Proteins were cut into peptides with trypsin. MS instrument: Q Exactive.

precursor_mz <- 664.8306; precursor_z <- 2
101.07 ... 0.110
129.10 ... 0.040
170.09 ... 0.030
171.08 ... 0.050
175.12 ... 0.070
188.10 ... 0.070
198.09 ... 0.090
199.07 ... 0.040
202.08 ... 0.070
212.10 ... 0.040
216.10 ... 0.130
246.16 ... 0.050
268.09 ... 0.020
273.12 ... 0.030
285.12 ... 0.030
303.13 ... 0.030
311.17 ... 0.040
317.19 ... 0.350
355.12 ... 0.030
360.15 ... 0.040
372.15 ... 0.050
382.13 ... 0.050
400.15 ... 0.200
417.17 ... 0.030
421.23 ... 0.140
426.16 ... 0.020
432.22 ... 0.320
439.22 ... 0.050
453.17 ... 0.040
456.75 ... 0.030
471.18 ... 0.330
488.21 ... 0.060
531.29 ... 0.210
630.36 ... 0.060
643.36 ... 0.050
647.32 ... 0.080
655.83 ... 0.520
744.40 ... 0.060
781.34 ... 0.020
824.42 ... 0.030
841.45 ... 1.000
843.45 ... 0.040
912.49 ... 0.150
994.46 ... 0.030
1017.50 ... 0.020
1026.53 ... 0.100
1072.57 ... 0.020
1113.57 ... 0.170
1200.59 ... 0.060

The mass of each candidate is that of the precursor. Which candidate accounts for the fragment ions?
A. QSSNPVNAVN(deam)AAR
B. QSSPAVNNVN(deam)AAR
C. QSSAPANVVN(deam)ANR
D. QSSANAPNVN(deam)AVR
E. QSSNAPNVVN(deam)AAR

QSSNAPNVVN(deam)AAR, listed as E. Matched ions (b and y): 13 for A, 10 for B, 6 for C, 9 for D and 18 for E.

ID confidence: confident, 99%
Fragment matches: y8 (841.45), precursor-H2O²⁺ (655.83), y3 (317.19), b5-NH3 (471.18), y4 (432.22), y5 (531.29), b4-NH3 (400.15), y11 (1113.57), y9 (912.49), y8²⁺ (421.23), b2 (216.10), a1 (101.07), y10 (1026.53), b2-H2O (198.09), y1 (175.12), a2 (188.10), SN internal (202.08), b5 (488.21), y6 (630.36), y7 (744.40), y12 (1200.59), y2 (246.16), b2-NH3 (199.07), PN internal (212.10), PNV internal (311.17), SSNA internal (360.15), SNA internal (273.12), b3-H2O (285.12), b3 (303.13), b4 (417.17), y9²⁺ (456.75), y8-NH3 (824.42), b10-H2O (994.46), b8-NH3 (781.34)